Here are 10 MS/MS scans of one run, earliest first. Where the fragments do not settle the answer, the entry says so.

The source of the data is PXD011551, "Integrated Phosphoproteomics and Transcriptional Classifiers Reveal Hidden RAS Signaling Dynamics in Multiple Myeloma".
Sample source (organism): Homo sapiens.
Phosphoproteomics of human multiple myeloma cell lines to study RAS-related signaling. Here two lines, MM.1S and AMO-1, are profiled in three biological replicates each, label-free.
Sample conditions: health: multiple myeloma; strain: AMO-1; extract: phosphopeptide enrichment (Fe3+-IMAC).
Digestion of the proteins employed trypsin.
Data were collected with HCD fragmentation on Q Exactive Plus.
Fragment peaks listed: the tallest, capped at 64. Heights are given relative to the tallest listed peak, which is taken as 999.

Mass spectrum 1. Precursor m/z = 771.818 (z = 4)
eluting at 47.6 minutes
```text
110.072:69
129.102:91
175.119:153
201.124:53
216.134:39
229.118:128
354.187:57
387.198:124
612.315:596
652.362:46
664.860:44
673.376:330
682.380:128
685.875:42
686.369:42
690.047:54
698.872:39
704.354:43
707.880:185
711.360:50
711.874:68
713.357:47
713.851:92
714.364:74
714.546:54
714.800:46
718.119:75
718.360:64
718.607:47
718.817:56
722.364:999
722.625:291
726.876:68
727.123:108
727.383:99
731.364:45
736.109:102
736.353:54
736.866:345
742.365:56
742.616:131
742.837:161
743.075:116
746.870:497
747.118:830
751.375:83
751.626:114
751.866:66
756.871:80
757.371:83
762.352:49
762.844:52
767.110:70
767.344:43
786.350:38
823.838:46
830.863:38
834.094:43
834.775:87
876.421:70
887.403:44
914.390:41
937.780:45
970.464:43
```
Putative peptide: IDASKNEEDEGHS[Phospho]NSS[Phospho]PRHSEAATAQR isolated at M+1, 0.20; else IDASKNEEDEGHSNS[Phospho]S[Phospho]PRHSEAATAQR isolated at M+1, 0.10; else IDAS[Phospho]KNEEDEGHSNSS[Phospho]PRHSEAATAQR isolated at M+1, 0.05
Fragment assignments (top candidate):
```text
110.072:69 <immonium H>
129.102:91 <unassigned>
175.119:153 <y1>
201.124:53 <a2>
216.134:39 <unassigned>
229.118:128 <b2>
354.187:57 <unassigned>
387.198:124 <unassigned>
612.315:596 <y11^2>
652.362:46 <unassigned>
664.860:44 <unassigned>
673.376:330 <unassigned>
682.380:128 <unassigned>
685.875:42 <unassigned>
686.369:42 <unassigned>
690.047:54 <unassigned>
698.872:39 <unassigned>
704.354:43 <unassigned>
707.880:185 <unassigned>
711.360:50 <unassigned>
711.874:68 <unassigned>
713.357:47 <unassigned>
713.851:92 <unassigned>
714.364:74 <unassigned>
714.546:54 <unassigned>
714.800:46 <unassigned>
718.119:75 <unassigned>
718.360:64 <unassigned>
718.607:47 <unassigned>
718.817:56 <unassigned>
722.364:999 <unassigned>
722.625:291 <unassigned>
726.876:68 <unassigned>
727.123:108 <unassigned>
727.383:99 <unassigned>
731.364:45 <unassigned>
736.109:102 <unassigned>
736.353:54 <unassigned>
736.866:345 <unassigned>
742.365:56 <unassigned>
742.616:131 <unassigned>
742.837:161 <unassigned>
743.075:116 <unassigned>
746.870:497 <unassigned>
747.118:830 <unassigned>
751.375:83 <unassigned>
751.626:114 <unassigned>
751.866:66 <unassigned>
756.871:80 <unassigned>
757.371:83 <unassigned>
762.352:49 <unassigned>
762.844:52 <unassigned>
767.110:70 <unassigned>
767.344:43 <unassigned>
786.350:38 <unassigned>
823.838:46 <unassigned>
830.863:38 <y15-H3PO4^2>
834.094:43 <unassigned>
834.775:87 <unassigned>
876.421:70 <unassigned>
887.403:44 <b8>
914.390:41 <unassigned>
937.780:45 <unassigned>
970.464:43 <y9>
```

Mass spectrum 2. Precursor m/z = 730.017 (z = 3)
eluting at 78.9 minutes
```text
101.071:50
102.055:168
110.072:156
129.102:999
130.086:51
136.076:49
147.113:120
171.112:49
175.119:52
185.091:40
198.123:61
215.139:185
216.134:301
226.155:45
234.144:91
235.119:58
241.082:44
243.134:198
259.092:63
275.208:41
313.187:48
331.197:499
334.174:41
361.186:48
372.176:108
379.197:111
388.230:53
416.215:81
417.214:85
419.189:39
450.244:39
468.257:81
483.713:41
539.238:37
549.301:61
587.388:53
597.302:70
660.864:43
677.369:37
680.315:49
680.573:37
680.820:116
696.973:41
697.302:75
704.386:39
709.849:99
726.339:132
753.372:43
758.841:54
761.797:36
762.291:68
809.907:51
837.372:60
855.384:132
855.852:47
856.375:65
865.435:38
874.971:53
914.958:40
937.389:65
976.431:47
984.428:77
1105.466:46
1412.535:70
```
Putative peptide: ALQHTESPSETNKPHSKS[Phospho]K isolated at M+2, 0.30; else KVERKPSVS[Phospho]EEVQAT[Phospho]PNK isolated at M+2, 0.10
Fragment assignments (top candidate):
```text
101.071:50 <immonium Q>
102.055:168 <immonium E>
110.072:156 <immonium H>
129.102:999 <y1-H2O>
130.086:51 <y1-NH3>
136.076:49 <unassigned>
147.113:120 <y1>
171.112:49 <unassigned>
175.119:52 <unassigned>
185.091:40 <unassigned>
198.123:61 <unassigned>
215.139:185 <unassigned>
216.134:301 <y2-H3PO4>
226.155:45 <unassigned>
234.144:91 <unassigned>
235.119:58 <unassigned>
241.082:44 <unassigned>
243.134:198 <unassigned>
259.092:63 <unassigned>
275.208:41 <unassigned>
313.187:48 <b3>
331.197:499 <unassigned>
334.174:41 <unassigned>
361.186:48 <unassigned>
372.176:108 <unassigned>
379.197:111 <unassigned>
388.230:53 <unassigned>
416.215:81 <unassigned>
417.214:85 <unassigned>
419.189:39 <unassigned>
450.244:39 <b4>
468.257:81 <unassigned>
483.713:41 <unassigned>
539.238:37 <unassigned>
549.301:61 <unassigned>
587.388:53 <unassigned>
597.302:70 <unassigned>
660.864:43 <unassigned>
677.369:37 <unassigned>
680.315:49 <unassigned>
680.573:37 <unassigned>
680.820:116 <unassigned>
696.973:41 <unassigned>
697.302:75 <unassigned>
704.386:39 <unassigned>
709.849:99 <unassigned>
726.339:132 <unassigned>
753.372:43 <unassigned>
758.841:54 <unassigned>
761.797:36 <unassigned>
762.291:68 <unassigned>
809.907:51 <unassigned>
837.372:60 <unassigned>
855.384:132 <unassigned>
855.852:47 <unassigned>
856.375:65 <unassigned>
865.435:38 <unassigned>
874.971:53 <unassigned>
914.958:40 <unassigned>
937.389:65 <unassigned>
976.431:47 <unassigned>
984.428:77 <unassigned>
1105.466:46 <unassigned>
1412.535:70 <unassigned>
```

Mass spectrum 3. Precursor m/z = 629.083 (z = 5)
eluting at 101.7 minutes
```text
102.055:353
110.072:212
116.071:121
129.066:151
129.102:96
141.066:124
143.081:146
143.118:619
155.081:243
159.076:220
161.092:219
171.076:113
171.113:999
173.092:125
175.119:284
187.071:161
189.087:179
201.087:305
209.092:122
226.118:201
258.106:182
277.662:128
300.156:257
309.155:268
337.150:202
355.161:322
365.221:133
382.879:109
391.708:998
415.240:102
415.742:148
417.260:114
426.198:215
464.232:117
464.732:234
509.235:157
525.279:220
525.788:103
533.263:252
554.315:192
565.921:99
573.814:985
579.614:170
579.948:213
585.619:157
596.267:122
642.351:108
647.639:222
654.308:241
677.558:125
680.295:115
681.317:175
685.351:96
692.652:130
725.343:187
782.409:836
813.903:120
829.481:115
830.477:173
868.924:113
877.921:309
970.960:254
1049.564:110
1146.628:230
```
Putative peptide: VAEPGAEATSSTGEES[Phospho]GSEHPPAVPMHNKR isolated at M+2, 0.60; else VAEPGAEATSSTGEESGS[Phospho]EHPPAVPMHNKR isolated at M+2, 0.25
Fragment assignments (top candidate):
```text
102.055:353 <immonium E>
110.072:212 <immonium H>
116.071:121 <unassigned>
129.066:151 <internal GA>
129.102:96 <unassigned>
141.066:124 <internal TG-H2O>
143.081:146 <unassigned>
143.118:619 <a2>
155.081:243 <internal PG>
159.076:220 <internal TG>
161.092:219 <internal TS-CO>
171.076:113 <internal TS-H2O>
171.113:999 <b2>
173.092:125 <internal AT>
175.119:284 <y1>
187.071:161 <internal GE>
189.087:179 <internal TS>
201.087:305 <internal AE>
209.092:122 <unassigned>
226.118:201 <internal PGA>
258.106:182 <internal GAE>
277.662:128 <y4^2>
300.156:257 <b3>
309.155:268 <unassigned>
337.150:202 <unassigned>
355.161:322 <internal AEPG>
365.221:133 <internal PPAV>
382.879:109 <y10^3>
391.708:998 <y6^2>
415.240:102 <unassigned>
415.742:148 <unassigned>
417.260:114 <y3>
426.198:215 <internal PGAEA>
464.232:117 <unassigned>
464.732:234 <unassigned>
509.235:157 <unassigned>
525.279:220 <y9^2>
525.788:103 <unassigned>
533.263:252 <unassigned>
554.315:192 <y4>
565.921:99 <unassigned>
573.814:985 <y10^2>
579.614:170 <unassigned>
579.948:213 <unassigned>
585.619:157 <unassigned>
596.267:122 <unassigned>
642.351:108 <y11^2>
647.639:222 <unassigned>
654.308:241 <b7>
677.558:125 <unassigned>
680.295:115 <y18^3>
681.317:175 <unassigned>
685.351:96 <y5>
692.652:130 <unassigned>
725.343:187 <b8>
782.409:836 <y6>
813.903:120 <unassigned>
829.481:115 <unassigned>
830.477:173 <unassigned>
868.924:113 <unassigned>
877.921:309 <y16-H3PO4^2>
970.960:254 <y18-H3PO4^2>
1049.564:110 <y9>
1146.628:230 <y10>
```

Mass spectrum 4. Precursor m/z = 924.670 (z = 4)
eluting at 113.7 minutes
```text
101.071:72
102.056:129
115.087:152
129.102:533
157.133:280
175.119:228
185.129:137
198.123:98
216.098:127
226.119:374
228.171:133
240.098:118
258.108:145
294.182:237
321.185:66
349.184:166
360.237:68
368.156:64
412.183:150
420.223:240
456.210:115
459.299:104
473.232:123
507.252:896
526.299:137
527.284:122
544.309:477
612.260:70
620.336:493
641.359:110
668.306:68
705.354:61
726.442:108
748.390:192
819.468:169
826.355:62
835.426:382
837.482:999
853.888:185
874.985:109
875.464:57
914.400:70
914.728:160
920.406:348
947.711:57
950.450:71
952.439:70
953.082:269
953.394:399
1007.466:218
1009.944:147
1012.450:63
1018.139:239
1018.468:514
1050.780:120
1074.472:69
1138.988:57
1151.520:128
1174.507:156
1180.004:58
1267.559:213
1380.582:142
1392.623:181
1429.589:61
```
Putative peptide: VKTSQPPVPQGEAEEDS[Phospho]QGKEGPSGSGDSQLSASSR isolated at M+2, 0.90
Modified residues: phosphorylation on S17 | Calculated monoisotopic mass: 3692.6439 Da | Matched intensity: 69% | Cleavages seen: 18 of 35
Fragment assignments:
```text
101.071:72 <immonium Q>
102.056:129 <immonium E>
115.087:152 <unassigned>
129.102:533 <unassigned>
157.133:280 <unassigned>
175.119:228 <y1>
185.129:137 <unassigned>
198.123:98 <internal QP-CO>
216.098:127 <internal SQ>
226.119:374 <internal QP>
228.171:133 <b2>
240.098:118 <internal GEA-H2O>
258.108:145 <internal GEA>
294.182:237 <internal PPV>
321.185:66 <b6^2>
349.184:166 <y3>
360.237:68 <unassigned>
368.156:64 <unassigned>
412.183:150 <internal PQGE>
420.223:240 <y4>
456.210:115 <unassigned>
459.299:104 <unassigned>
473.232:123 <unassigned>
507.252:896 <y5>
526.299:137 <b5-H2O>
527.284:122 <b5-NH3>
544.309:477 <b5>
612.260:70 <internal PQGEAE>
620.336:493 <y6>
641.359:110 <b6>
668.306:68 <y14^2>
705.354:61 <unassigned>
726.442:108 <unassigned>
748.390:192 <y7>
819.468:169 <b8-H2O>
826.355:62 <unassigned>
835.426:382 <y8>
837.482:999 <b8>
853.888:185 <y18^2>
874.985:109 <unassigned>
875.464:57 <unassigned>
914.400:70 <unassigned>
914.728:160 <unassigned>
920.406:348 <unassigned>
947.711:57 <unassigned>
950.450:71 <y9>
952.439:70 <y20-H3PO4^2>
953.082:269 <y28^3>
953.394:399 <unassigned>
1007.466:218 <y10>
1009.944:147 <y21-H3PO4^2>
1012.450:63 <unassigned>
1018.139:239 <unassigned>
1018.468:514 <unassigned>
1050.780:120 <y31^3>
1074.472:69 <y22-H3PO4^2>
1138.988:57 <y23-H3PO4^2>
1151.520:128 <y12>
1174.507:156 <y24-H3PO4^2>
1180.004:58 <b22^2>
1267.559:213 <y26-H3PO4^2>
1380.582:142 <y27^2>
1392.623:181 <y15>
1429.589:61 <unassigned>
```

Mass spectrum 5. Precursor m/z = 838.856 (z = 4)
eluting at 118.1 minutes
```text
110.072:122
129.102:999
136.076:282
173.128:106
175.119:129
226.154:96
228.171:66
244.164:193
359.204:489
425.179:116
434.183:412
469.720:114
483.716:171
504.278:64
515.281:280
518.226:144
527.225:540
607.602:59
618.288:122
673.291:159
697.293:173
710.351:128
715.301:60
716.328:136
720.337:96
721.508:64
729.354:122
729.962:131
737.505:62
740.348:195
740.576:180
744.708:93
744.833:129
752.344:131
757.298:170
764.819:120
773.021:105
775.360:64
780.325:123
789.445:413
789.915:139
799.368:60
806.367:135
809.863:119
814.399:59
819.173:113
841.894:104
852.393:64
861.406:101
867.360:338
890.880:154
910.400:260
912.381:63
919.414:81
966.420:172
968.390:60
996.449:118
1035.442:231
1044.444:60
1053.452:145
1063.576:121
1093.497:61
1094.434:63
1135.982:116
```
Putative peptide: SGSSHAPQDVSLSYPQHHVGNSS[Phospho]PTSTS[Phospho]PSR isolated at M+1, 0.45; else SGSSHAPQDVSLSYPQHHVGNS[Phospho]SPTSTS[Phospho]PSR isolated at M+1, 0.10; else SGSSHAPQDVSLSYPQHHVGNSS[Phospho]PTS[Phospho]TSPSR isolated at M+1, 0.10; else SGSSHAPQDVSLSYPQHHVGNSS[Phospho]PTST[Phospho]SPSR isolated at M+1, 0.05
Fragment assignments (top candidate):
```text
110.072:122 <immonium H>
129.102:999 <unassigned>
136.076:282 <immonium Y>
173.128:106 <unassigned>
175.119:129 <y1>
226.154:96 <unassigned>
228.171:66 <unassigned>
244.164:193 <unassigned>
359.204:489 <y3>
425.179:116 <b9-H2O^2>
434.183:412 <b9^2>
469.720:114 <unassigned>
483.716:171 <b10^2>
504.278:64 <unassigned>
515.281:280 <unassigned>
518.226:144 <b11-H2O^2>
527.225:540 <b6>
607.602:59 <unassigned>
618.288:122 <b13-H2O^2>
673.291:159 <unassigned>
697.293:173 <unassigned>
710.351:128 <unassigned>
715.301:60 <unassigned>
716.328:136 <unassigned>
720.337:96 <unassigned>
721.508:64 <unassigned>
729.354:122 <unassigned>
729.962:131 <unassigned>
737.505:62 <unassigned>
740.348:195 <unassigned>
740.576:180 <unassigned>
744.708:93 <unassigned>
744.833:129 <unassigned>
752.344:131 <unassigned>
757.298:170 <unassigned>
764.819:120 <unassigned>
773.021:105 <unassigned>
775.360:64 <unassigned>
780.325:123 <unassigned>
789.445:413 <unassigned>
789.915:139 <unassigned>
799.368:60 <unassigned>
806.367:135 <unassigned>
809.863:119 <unassigned>
814.399:59 <y8-H3PO4>
819.173:113 <unassigned>
841.894:104 <unassigned>
852.393:64 <unassigned>
861.406:101 <unassigned>
867.360:338 <b9>
890.880:154 <unassigned>
910.400:260 <unassigned>
912.381:63 <y8>
919.414:81 <unassigned>
966.420:172 <b10>
968.390:60 <y17^2>
996.449:118 <unassigned>
1035.442:231 <b11-H2O>
1044.444:60 <y19-H3PO4^2>
1053.452:145 <b11>
1063.576:121 <unassigned>
1093.497:61 <b21^2>
1094.434:63 <unassigned>
1135.982:116 <unassigned>
```

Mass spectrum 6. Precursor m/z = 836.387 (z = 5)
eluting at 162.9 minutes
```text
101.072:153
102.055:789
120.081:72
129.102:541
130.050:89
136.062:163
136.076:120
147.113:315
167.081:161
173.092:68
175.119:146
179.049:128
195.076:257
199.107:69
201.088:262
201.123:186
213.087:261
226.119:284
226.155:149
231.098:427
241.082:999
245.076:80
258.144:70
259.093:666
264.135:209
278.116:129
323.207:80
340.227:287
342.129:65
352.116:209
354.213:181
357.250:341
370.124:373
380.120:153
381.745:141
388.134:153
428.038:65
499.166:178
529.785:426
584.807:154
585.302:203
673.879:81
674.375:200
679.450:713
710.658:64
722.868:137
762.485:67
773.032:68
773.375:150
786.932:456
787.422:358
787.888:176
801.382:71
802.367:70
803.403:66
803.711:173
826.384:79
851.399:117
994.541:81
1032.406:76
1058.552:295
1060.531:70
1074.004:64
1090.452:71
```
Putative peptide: EEEEEETPKESLTEAEVATEKEGEDGDQPTT[Phospho]PPKPLK isolated at M+1, 0.90
Modified residues: phosphorylation on T31 | Calculated monoisotopic mass: 4175.8683 Da | Matched intensity: 63% | Cleavages seen: 8 of 36
Fragment assignments:
```text
101.072:153 <immonium Q>
102.055:789 <a1>
120.081:72 <unassigned>
129.102:541 <y1-H2O>
130.050:89 <unassigned>
136.062:163 <unassigned>
136.076:120 <unassigned>
147.113:315 <y1>
167.081:161 <unassigned>
173.092:68 <internal AT>
175.119:146 <unassigned>
179.049:128 <unassigned>
195.076:257 <unassigned>
199.107:69 <internal TP>
201.088:262 <internal EA>
201.123:186 <internal SL>
213.087:261 <unassigned>
226.119:284 <internal QP>
226.155:149 <internal PK>
231.098:427 <a2>
241.082:999 <b2-H2O>
245.076:80 <internal ED>
258.144:70 <internal KE>
259.093:666 <b2>
264.135:209 <unassigned>
278.116:129 <unassigned>
323.207:80 <internal PPK>
340.227:287 <y6^2>
342.129:65 <unassigned>
352.116:209 <unassigned>
354.213:181 <unassigned>
357.250:341 <y3>
370.124:373 <b3-H2O>
380.120:153 <internal PTT[Phospho]>
381.745:141 <y7-H3PO4^2>
388.134:153 <b3>
428.038:65 <unassigned>
499.166:178 <b4-H2O>
529.785:426 <y9^2>
584.807:154 <y10-H2O^2>
585.302:203 <y10-NH3^2>
673.879:81 <unassigned>
674.375:200 <unassigned>
679.450:713 <y6>
710.658:64 <unassigned>
722.868:137 <unassigned>
762.485:67 <y7-H3PO4>
773.032:68 <y21^3>
773.375:150 <unassigned>
786.932:456 <unassigned>
787.422:358 <unassigned>
787.888:176 <unassigned>
801.382:71 <unassigned>
802.367:70 <unassigned>
803.403:66 <unassigned>
803.711:173 <unassigned>
826.384:79 <unassigned>
851.399:117 <unassigned>
994.541:81 <unassigned>
1032.406:76 <unassigned>
1058.552:295 <unassigned>
1060.531:70 <y20-H3PO4^2>
1074.004:64 <y19^2>
1090.452:71 <unassigned>
```

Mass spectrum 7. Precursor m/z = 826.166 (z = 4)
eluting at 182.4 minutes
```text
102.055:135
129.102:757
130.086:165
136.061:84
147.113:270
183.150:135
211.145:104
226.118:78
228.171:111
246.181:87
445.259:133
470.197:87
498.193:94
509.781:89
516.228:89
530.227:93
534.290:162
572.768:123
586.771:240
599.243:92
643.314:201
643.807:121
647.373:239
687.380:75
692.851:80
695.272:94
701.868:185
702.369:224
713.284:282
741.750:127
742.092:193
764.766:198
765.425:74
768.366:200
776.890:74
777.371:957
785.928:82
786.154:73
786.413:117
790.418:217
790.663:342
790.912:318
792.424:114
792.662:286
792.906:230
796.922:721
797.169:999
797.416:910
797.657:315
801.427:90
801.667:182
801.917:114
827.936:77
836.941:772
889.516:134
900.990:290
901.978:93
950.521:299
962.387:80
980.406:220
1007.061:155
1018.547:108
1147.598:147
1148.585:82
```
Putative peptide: TGSDHTNPTS[Phospho]PLLVKPSDLLEENKINSSVK isolated at M+1, 0.85; else TGSDHTNPT[Phospho]SPLLVKPSDLLEENKINSSVK isolated at M+1, 0.15
Modified residues: phosphorylation on S10 | Calculated monoisotopic mass: 3299.6286 Da | Matched intensity: 44% | Cleavages seen: 17 of 29
Fragment assignments (top candidate):
```text
102.055:135 <immonium E>
129.102:757 <y1-H2O>
130.086:165 <y1-NH3>
136.061:84 <unassigned>
147.113:270 <y1>
183.150:135 <unassigned>
211.145:104 <unassigned>
226.118:78 <unassigned>
228.171:111 <y2-H2O>
246.181:87 <y2>
445.259:133 <y8^2>
470.197:87 <a5>
498.193:94 <b5>
509.781:89 <y9^2>
516.228:89 <unassigned>
530.227:93 <unassigned>
534.290:162 <y5>
572.768:123 <unassigned>
586.771:240 <unassigned>
599.243:92 <b6>
643.314:201 <unassigned>
643.807:121 <unassigned>
647.373:239 <y6>
687.380:75 <y12^2>
692.851:80 <unassigned>
695.272:94 <b7-H2O>
701.868:185 <unassigned>
702.369:224 <unassigned>
713.284:282 <b7>
741.750:127 <y20^3>
742.092:193 <unassigned>
764.766:198 <unassigned>
765.425:74 <unassigned>
768.366:200 <unassigned>
776.890:74 <unassigned>
777.371:957 <unassigned>
785.928:82 <unassigned>
786.154:73 <unassigned>
786.413:117 <unassigned>
790.418:217 <unassigned>
790.663:342 <unassigned>
790.912:318 <unassigned>
792.424:114 <unassigned>
792.662:286 <unassigned>
792.906:230 <unassigned>
796.922:721 <unassigned>
797.169:999 <unassigned>
797.416:910 <y21^3>
797.657:315 <unassigned>
801.427:90 <prec-H3PO4^4>
801.667:182 <unassigned>
801.917:114 <unassigned>
827.936:77 <y15-H2O^2>
836.941:772 <y15^2>
889.516:134 <y8>
900.990:290 <y16^2>
901.978:93 <unassigned>
950.521:299 <y17^2>
962.387:80 <unassigned>
980.406:220 <b10-H3PO4>
1007.061:155 <y18^2>
1018.547:108 <y9>
1147.598:147 <y10>
1148.585:82 <unassigned>
```

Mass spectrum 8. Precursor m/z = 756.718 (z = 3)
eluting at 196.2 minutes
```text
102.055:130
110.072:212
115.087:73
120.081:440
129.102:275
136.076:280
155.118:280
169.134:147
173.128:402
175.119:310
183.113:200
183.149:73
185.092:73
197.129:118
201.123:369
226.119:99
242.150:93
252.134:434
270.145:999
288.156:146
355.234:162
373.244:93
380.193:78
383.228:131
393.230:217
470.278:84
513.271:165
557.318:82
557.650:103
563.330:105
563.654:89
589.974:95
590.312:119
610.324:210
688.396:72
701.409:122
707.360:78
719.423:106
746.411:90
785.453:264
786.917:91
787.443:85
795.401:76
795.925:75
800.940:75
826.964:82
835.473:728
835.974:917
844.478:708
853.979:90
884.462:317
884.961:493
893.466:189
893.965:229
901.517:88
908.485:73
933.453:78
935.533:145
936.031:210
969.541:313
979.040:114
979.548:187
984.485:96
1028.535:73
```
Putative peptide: ISS[Phospho]LPVSRPIS[Phospho]PSPSAILER isolated at M+2, 0.45; else IS[Phospho]SLPVSRPIS[Phospho]PSPSAILER isolated at M+2, 0.30; else ISSLPVS[Phospho]RPIS[Phospho]PSPSAILER isolated at M+2, 0.05
Fragment assignments (top candidate):
```text
102.055:130 <immonium E>
110.072:212 <unassigned>
115.087:73 <unassigned>
120.081:440 <unassigned>
129.102:275 <unassigned>
136.076:280 <unassigned>
155.118:280 <unassigned>
169.134:147 <unassigned>
173.128:402 <a2>
175.119:310 <y1>
183.113:200 <b2-H2O>
183.149:73 <unassigned>
185.092:73 <unassigned>
197.129:118 <unassigned>
201.123:369 <b2>
226.119:99 <unassigned>
242.150:93 <unassigned>
252.134:434 <unassigned>
270.145:999 <b3-H3PO4>
288.156:146 <unassigned>
355.234:162 <unassigned>
373.244:93 <unassigned>
380.193:78 <unassigned>
383.228:131 <b4-H3PO4>
393.230:217 <y7^2>
470.278:84 <unassigned>
513.271:165 <unassigned>
557.318:82 <unassigned>
557.650:103 <unassigned>
563.330:105 <unassigned>
563.654:89 <unassigned>
589.974:95 <unassigned>
590.312:119 <unassigned>
610.324:210 <unassigned>
688.396:72 <y6>
701.409:122 <unassigned>
707.360:78 <unassigned>
719.423:106 <unassigned>
746.411:90 <y14-H3PO4^2>
785.453:264 <y7>
786.917:91 <unassigned>
787.443:85 <unassigned>
795.401:76 <y14^2>
795.925:75 <unassigned>
800.940:75 <unassigned>
826.964:82 <unassigned>
835.473:728 <unassigned>
835.974:917 <unassigned>
844.478:708 <y16-H3PO4^2>
853.979:90 <unassigned>
884.462:317 <y16-H2O^2>
884.961:493 <y16-NH3^2>
893.466:189 <y16^2>
893.965:229 <y16^2 M+1>
901.517:88 <unassigned>
908.485:73 <unassigned>
933.453:78 <unassigned>
935.533:145 <unassigned>
936.031:210 <unassigned>
969.541:313 <y9>
979.040:114 <unassigned>
979.548:187 <unassigned>
984.485:96 <unassigned>
1028.535:73 <unassigned>
```

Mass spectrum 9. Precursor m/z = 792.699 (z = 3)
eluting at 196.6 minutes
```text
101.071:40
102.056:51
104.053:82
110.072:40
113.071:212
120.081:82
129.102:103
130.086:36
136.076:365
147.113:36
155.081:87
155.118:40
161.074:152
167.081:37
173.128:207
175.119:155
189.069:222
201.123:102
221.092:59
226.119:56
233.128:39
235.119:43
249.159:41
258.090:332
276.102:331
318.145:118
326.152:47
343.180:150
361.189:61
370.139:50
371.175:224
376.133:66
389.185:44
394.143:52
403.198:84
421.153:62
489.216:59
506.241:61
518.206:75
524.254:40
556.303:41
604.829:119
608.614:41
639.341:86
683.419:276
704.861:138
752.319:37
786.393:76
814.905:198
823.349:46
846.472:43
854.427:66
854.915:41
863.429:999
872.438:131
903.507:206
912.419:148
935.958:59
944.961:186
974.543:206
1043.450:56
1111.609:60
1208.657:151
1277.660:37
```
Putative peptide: GMSIYPGYMS[Phospho]PHAGYPAGGLLR isolated at M+1, 0.99
Modified residues: phosphorylation on S10 | Calculated monoisotopic mass: 2374.0640 Da | Matched intensity: 73% | Cleavages seen: 10 of 21
Fragment assignments:
```text
101.071:40 <unassigned>
102.056:51 <unassigned>
104.053:82 <immonium M>
110.072:40 <immonium H>
113.071:212 <unassigned>
120.081:82 <unassigned>
129.102:103 <unassigned>
130.086:36 <unassigned>
136.076:365 <immonium Y>
147.113:36 <unassigned>
155.081:87 <internal PG>
155.118:40 <unassigned>
161.074:152 <a2>
167.081:37 <unassigned>
173.128:207 <internal SI-CO>
175.119:155 <y1>
189.069:222 <b2>
201.123:102 <internal SI>
221.092:59 <internal GY>
226.119:56 <internal PAG>
233.128:39 <unassigned>
235.119:43 <internal PH>
249.159:41 <unassigned>
258.090:332 <b3-H2O>
276.102:331 <b3>
318.145:118 <internal YPG>
326.152:47 <unassigned>
343.180:150 <unassigned>
361.189:61 <a4>
370.139:50 <unassigned>
371.175:224 <b4-H2O>
376.133:66 <unassigned>
389.185:44 <b4>
394.143:52 <unassigned>
403.198:84 <unassigned>
421.153:62 <unassigned>
489.216:59 <unassigned>
506.241:61 <unassigned>
518.206:75 <unassigned>
524.254:40 <unassigned>
556.303:41 <y11^2>
604.829:119 <y12^2>
608.614:41 <unassigned>
639.341:86 <y13-H3PO4^2>
683.419:276 <y7>
704.861:138 <y14-H3PO4^2>
752.319:37 <unassigned>
786.393:76 <y15-H3PO4^2>
814.905:198 <y16-H3PO4^2>
823.349:46 <unassigned>
846.472:43 <unassigned>
854.427:66 <unassigned>
854.915:41 <unassigned>
863.429:999 <y17-H3PO4^2>
872.438:131 <unassigned>
903.507:206 <y9>
912.419:148 <y17^2>
935.958:59 <unassigned>
944.961:186 <y18-H3PO4^2>
974.543:206 <y10>
1043.450:56 <unassigned>
1111.609:60 <y11>
1208.657:151 <y12>
1277.660:37 <unassigned>
```

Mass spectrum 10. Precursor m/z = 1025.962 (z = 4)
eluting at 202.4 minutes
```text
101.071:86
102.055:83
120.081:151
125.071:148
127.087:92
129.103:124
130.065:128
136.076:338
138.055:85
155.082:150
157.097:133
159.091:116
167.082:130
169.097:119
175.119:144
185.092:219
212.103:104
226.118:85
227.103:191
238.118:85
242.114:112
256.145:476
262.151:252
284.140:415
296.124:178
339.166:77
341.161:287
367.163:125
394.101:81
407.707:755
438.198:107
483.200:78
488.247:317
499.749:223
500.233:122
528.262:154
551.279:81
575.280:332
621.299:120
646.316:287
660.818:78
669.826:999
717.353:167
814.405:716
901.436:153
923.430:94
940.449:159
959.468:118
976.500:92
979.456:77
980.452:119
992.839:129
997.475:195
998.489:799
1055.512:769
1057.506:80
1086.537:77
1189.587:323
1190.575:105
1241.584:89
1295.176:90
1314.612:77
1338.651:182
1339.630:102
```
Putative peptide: QSHFPETLGPPSASS[Phospho]PES[Phospho]PVLAASPEPWGPSPAASPESR isolated at M+2, 0.30; else QSHFPETLGPPSASS[Phospho]PESPVLAAS[Phospho]PEPWGPSPAASPESR isolated at M+2, 0.20; else QSHFPETLGPPSAS[Phospho]SPES[Phospho]PVLAASPEPWGPSPAASPESR isolated at M+2, 0.05; else QSHFPETLGPPS[Phospho]ASSPES[Phospho]PVLAASPEPWGPSPAASPESR isolated at M+2, 0.05
Fragment assignments (top candidate):
```text
101.071:86 <a1>
102.055:83 <immonium E>
120.081:151 <immonium F>
125.071:148 <unassigned>
127.087:92 <internal GP-CO>
129.103:124 <unassigned>
130.065:128 <unassigned>
136.076:338 <unassigned>
138.055:85 <unassigned>
155.082:150 <internal GP>
157.097:133 <internal PS-CO>
159.091:116 <immonium W>
167.082:130 <internal PS-H2O>
169.097:119 <internal PA>
175.119:144 <y1>
185.092:219 <internal PS>
212.103:104 <unassigned>
226.118:85 <unassigned>
227.103:191 <internal PE>
238.118:85 <unassigned>
242.114:112 <internal GPS>
256.145:476 <internal PW-CO>
262.151:252 <y2>
284.140:415 <internal PW>
296.124:178 <unassigned>
339.166:77 <internal GPPS>
341.161:287 <internal PWG>
367.163:125 <unassigned>
394.101:81 <internal S[Phospho]PE>
407.707:755 <y8^2>
438.198:107 <unassigned>
483.200:78 <b4-NH3>
488.247:317 <y4>
499.749:223 <y10^2>
500.233:122 <unassigned>
528.262:154 <y11^2>
551.279:81 <unassigned>
575.280:332 <y5>
621.299:120 <y12^2>
646.316:287 <y6>
660.818:78 <y13-H2O^2>
669.826:999 <y13^2>
717.353:167 <y7>
814.405:716 <y8>
901.436:153 <y9>
923.430:94 <b8-NH3>
940.449:159 <b8>
959.468:118 <unassigned>
976.500:92 <unassigned>
979.456:77 <b9-H2O>
980.452:119 <b9-NH3>
992.839:129 <unassigned>
997.475:195 <b9>
998.489:799 <y10>
1055.512:769 <y11>
1057.506:80 <unassigned>
1086.537:77 <y22-H3PO4^2>
1189.587:323 <unassigned>
1190.575:105 <unassigned>
1241.584:89 <y12>
1295.176:90 <unassigned>
1314.612:77 <unassigned>
1338.651:182 <y13>
1339.630:102 <unassigned>
```